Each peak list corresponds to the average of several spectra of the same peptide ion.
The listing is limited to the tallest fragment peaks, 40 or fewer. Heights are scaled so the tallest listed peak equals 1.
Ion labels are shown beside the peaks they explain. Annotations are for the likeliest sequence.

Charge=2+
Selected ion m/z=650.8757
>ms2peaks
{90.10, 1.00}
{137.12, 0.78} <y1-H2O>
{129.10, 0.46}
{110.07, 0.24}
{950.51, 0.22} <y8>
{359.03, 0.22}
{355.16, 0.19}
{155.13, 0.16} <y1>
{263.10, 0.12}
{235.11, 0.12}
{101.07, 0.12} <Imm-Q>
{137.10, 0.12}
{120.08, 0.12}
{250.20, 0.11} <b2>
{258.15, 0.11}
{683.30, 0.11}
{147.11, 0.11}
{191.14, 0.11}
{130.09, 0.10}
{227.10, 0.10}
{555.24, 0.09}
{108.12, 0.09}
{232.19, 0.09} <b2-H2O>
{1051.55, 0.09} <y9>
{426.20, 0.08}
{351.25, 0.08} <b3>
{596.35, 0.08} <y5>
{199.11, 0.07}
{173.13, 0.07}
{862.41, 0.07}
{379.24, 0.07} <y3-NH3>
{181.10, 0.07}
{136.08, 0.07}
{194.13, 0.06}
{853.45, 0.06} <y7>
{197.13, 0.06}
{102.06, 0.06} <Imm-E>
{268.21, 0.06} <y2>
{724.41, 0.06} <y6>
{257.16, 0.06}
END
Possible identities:
* K[Label:13C(6)15N(2)]LTPEQAEQIK[Label:13C(6)15N(2)] (prob. 0.99)
Monoisotopic mass: 1299.7369 Da | Intensity explained: 33% | Organism: Escherichia coli

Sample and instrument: The biological source of the sample is Escherichia coli. The fragments were produced by HCD.